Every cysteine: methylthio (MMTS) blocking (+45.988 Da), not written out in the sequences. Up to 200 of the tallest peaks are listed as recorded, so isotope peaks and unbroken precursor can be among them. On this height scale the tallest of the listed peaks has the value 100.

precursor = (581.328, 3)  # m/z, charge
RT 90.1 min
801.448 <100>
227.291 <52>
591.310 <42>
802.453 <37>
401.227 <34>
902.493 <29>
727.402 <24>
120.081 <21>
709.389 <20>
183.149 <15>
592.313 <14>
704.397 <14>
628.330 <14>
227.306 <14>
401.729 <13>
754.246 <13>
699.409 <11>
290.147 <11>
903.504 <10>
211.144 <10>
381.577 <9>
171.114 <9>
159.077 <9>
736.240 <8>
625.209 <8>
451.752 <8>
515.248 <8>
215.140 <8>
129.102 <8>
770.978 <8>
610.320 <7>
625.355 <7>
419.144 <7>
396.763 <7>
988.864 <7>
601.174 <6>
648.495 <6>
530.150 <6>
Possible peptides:
#1 QGLESLVITPISQASAK 0.90
Modifications: none
Formula: C76H132N20O26
Monoisotopic mass: 1740.9622 Da
Explained intensity: 70%
Observed mass: 1740.962 Da
Order not shown by the fragments: Q1-S5, S12-K17
Annotated peaks: y1-H2O (129.102); internal-AS (159.077); internal-GL (171.114); internal-PI-CO (183.149); internal-PI (211.144); internal-IT (215.140); y8^2+ (401.227); y8^2+ 13C (401.729); y9^2+ (451.752); b5 (515.248); y6 (591.310); y6 13C (592.313); b6-H2O (610.320); b6 (628.330); a7 (699.409); y7 (704.397); b7-H2O (709.389); b7 (727.402); y8 (801.448); y8 13C (802.453); y9 (902.493); y9 13C (903.504)

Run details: This sample is of Arabidopsis thaliana origin. Conditions of this sample: strain: Col-0; material: seedlings, 7-day-old; extract: streptavidin pull-down of biotinylated proteins, on-bead trypsin digest. The peptides result from digestion with trypsin. Which instrument and fragmentation? Orbitrap Exploris 480 and HCD.